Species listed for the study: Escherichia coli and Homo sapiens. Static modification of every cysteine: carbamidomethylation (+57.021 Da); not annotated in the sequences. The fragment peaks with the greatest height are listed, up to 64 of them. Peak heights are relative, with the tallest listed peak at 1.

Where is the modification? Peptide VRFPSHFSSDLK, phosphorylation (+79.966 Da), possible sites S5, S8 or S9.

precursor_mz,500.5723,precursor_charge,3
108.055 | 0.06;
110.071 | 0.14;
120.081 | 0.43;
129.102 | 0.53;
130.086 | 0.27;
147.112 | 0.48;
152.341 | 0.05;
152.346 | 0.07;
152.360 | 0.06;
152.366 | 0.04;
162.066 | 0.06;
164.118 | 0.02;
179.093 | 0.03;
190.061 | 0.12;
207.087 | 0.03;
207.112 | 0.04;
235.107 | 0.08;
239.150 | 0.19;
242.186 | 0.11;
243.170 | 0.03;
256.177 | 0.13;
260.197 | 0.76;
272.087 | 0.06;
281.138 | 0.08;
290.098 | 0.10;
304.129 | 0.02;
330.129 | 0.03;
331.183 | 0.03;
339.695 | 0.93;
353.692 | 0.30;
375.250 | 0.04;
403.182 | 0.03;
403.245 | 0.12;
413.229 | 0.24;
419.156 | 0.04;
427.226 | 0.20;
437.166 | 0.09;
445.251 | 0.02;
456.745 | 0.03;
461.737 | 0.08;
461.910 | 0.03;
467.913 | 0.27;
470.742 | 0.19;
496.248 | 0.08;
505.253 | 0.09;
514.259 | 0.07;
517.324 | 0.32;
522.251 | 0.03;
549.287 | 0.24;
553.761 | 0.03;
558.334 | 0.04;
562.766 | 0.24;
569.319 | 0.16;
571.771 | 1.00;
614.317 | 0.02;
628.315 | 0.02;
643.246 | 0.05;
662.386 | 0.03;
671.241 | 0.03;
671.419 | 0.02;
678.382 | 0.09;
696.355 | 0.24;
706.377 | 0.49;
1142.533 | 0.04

VRFPS[+79.9663]HFSSDLK, modified at S5. The signal assigned to y5 at 549.287 and y6 at 696.355 is compatible with S5 and not with S8. The ion evidence from y5 at 549.287 and y6 at 696.355 matches a modified S5 and not a modification on S9.

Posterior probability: 99%
Assignments:
| m/z | ion |
|---|---|
| 110.071 | H immonium |
| 120.081 | b2-NH3++ |
| 129.102 | y1-H2O |
| 130.086 | y1-NH3 |
| 147.112 | y1 |
| 207.112 | int(FS-CO) |
| 235.107 | int(FS) |
| 239.150 | b2-NH3 |
| 242.186 | y2-H2O |
| 243.170 | y2-NH3 |
| 256.177 | b2 |
| 260.197 | y2 |
| 272.087 | int(SSD-H2O) |
| 290.098 | int(SSD) |
| 353.692 | b6-H3PO4++ |
| 375.250 | a3 |
| 403.182 | int(SSDL) |
| 403.245 | b3 |
| 427.226 | b7-H3PO4++ |
| 437.166 | int(FSSD) |
| 467.913 | precursor-H3PO4+++ |
| 470.742 | b8-H3PO4++ |
| 514.259 | b9-H3PO4++ |
| 549.287 | y5 |
| 569.319 | b5-H3PO4 |
| 571.771 | b10-H3PO4++ |
| 628.315 | b11-H3PO4++ |
| 696.355 | y6 |
| 706.377 | b6-H3PO4 |
| 1142.533 | b10-H3PO4 |